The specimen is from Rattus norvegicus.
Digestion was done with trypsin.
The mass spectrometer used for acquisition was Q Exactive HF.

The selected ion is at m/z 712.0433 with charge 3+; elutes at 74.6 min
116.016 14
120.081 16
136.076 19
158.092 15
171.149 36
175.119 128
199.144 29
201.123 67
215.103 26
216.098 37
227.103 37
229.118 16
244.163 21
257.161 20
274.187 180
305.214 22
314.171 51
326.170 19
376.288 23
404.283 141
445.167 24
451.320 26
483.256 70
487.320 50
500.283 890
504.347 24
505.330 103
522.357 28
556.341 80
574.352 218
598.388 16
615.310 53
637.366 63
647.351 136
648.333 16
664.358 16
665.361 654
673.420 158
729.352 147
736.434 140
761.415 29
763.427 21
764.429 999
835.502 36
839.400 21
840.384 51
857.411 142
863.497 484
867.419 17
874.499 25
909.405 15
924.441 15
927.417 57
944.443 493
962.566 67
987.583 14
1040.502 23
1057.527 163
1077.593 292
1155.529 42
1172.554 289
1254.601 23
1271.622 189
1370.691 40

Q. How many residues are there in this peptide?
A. 16 amino acid residues.

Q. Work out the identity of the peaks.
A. 175.12 [y1 +R], 274.19 [y2 +V], 500.28 [y4 +PE], 615.31 [y5 +D], 729.35 [y6 +N], 857.41 [y7 +Q], 944.44 [y8 +S], 1057.53 [y9 +I], 1172.55 [y10 +D], 1271.62 [y11 +V], 1370.69 [y12 +V], 404.28 [b1 +[TMTpro]-V], 505.33 [b2 +T], 665.36 [b3 +C[Carbamidomethyl]], 764.43 [b4 +V], 863.50 [b5 +V], 962.57 [b6 +V], 1077.59 [b7 +D], 158.09 [y1-NH3], 257.16 [y2-NH3], 483.26 [y4-NH3], 839.40 [y7-H2O], 840.38 [y7-NH3], 927.42 [y8-NH3], 1040.50 [y9-NH3], 1155.53 [y10-NH3], 1254.60 [y11-NH3], 487.32 [b2-H2O], 647.35 [b3-H2O], 376.29 [a1], 637.37 [a3], 736.43 [a4], 835.50 [a5], 171.15 [internal-VV-CO], 199.14 [internal-VV], 201.12 [internal-IS], 215.10 [internal-VD], 216.10 [internal-SQ], 227.10 [internal-PE], 229.12 [internal-DI], 314.17 [internal-VVD], 326.17 [internal-PEV], 445.17 [internal-SQND], 305.21 [tag ion]

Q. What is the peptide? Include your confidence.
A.
1) [TMTpro]-VTC[Carbamidomethyl]VVVDISQNDPEVR: firm

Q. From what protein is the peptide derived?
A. Ig gamma-2A chain C region (Igg-2a, P20760), residues 134 to 149 (shared; other genes: 3).

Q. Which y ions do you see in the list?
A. y1, y2, y4, y5, y6, y7, y8, y9, y10, y11 and y12.

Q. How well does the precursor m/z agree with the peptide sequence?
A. That is an error of +0.9 ppm, since the calculated m/z is 712.0426.

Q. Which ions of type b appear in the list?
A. b1, b2, b3, b4, b5, b6 and b7.